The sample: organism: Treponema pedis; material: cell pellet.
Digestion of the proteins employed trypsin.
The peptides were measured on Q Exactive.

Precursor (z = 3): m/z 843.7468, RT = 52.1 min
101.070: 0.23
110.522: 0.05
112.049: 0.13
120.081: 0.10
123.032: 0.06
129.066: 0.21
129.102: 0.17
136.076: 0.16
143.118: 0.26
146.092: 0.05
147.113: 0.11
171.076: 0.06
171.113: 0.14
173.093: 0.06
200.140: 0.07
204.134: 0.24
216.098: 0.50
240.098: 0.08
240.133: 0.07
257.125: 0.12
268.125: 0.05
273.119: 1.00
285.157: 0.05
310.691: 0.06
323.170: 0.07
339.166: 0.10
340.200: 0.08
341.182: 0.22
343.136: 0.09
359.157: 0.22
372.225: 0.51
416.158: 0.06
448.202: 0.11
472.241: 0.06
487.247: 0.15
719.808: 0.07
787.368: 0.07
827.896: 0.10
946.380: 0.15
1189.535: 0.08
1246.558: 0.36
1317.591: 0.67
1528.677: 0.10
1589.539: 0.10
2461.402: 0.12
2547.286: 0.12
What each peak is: 147.113: y1, 204.134: y2, 372.225: y4, 487.247: y5, 787.368: y7, 1189.535: y11, 1246.558: y12, 1317.591: y13, 216.098: b2, 273.119: b3, 129.102: y1-H2O, 827.896: y16-H2O(2+), 129.066: AG internal, 143.118: GI-CO internal, 171.113: GI internal, 257.125: QQ internal, 285.157: NGI internal, 359.157: SDVG internal, 416.158: DHY internal, 101.070: immonium Q, 136.076: immonium Y
Likeliest peptide: TNGISDVGIQQVAGSLSDHYDPAGK
Confidence in the match: 90%
Mods: none; Molecular formula: C107H169N31O40; Calculated mass: 2528.2143 Da; Mass error: +1.7 ppm; Explained intensity: 71%; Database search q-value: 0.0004; Neutral mass: 2528.219 Da